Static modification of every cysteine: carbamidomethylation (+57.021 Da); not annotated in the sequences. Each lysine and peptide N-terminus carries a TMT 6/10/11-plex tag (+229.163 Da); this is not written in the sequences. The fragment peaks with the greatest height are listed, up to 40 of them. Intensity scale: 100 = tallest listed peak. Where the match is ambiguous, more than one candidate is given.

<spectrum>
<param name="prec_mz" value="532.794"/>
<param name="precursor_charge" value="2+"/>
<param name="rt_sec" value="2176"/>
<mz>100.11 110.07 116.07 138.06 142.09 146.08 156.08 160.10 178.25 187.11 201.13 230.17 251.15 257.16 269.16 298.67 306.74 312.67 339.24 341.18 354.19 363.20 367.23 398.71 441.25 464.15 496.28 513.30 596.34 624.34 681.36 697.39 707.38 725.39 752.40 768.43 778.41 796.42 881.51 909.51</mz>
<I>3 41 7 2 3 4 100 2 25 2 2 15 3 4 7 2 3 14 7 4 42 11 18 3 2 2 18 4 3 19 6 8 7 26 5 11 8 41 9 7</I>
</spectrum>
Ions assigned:
ion	m/z
y1 +H	156.08
y2 +I	269.16
y4 +TA	441.25
b1 +H	367.23
b2 +E	496.28
b3 +Q	624.34
b4 +T	725.39
b4 2+	363.20
b5 +A	796.42
b5 2+	398.71
b6 +I	909.51
y2-H2O	251.15
b4-H2O	707.38
b4-H2O 2+	354.19
b5-H2O	778.41
a1	339.24
a3	596.34
a4	697.39
a5	768.43
a6	881.51
imm H	110.07
cleaved tag	230.17
Best hit: HEQTAIH
Certainty: 99%
Mods: only the fixed ones
Monoisotopic mass: 1063.5613 Da
Backbone bonds with an ion: 6 of 6
Observed mass: 1063.573 Da
Order taken from the database: none

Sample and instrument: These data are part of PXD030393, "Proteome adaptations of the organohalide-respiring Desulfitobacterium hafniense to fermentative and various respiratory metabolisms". The sample originates from Desulfitobacterium hafniense DCB-2. Sample details: strain: DCB-2; material: cells; extract: OFF-Gel peptide fraction; fraction: 08. Proteins were subjected to digestion with trypsin. Acquisition: HCD on Orbitrap Fusion Lumos.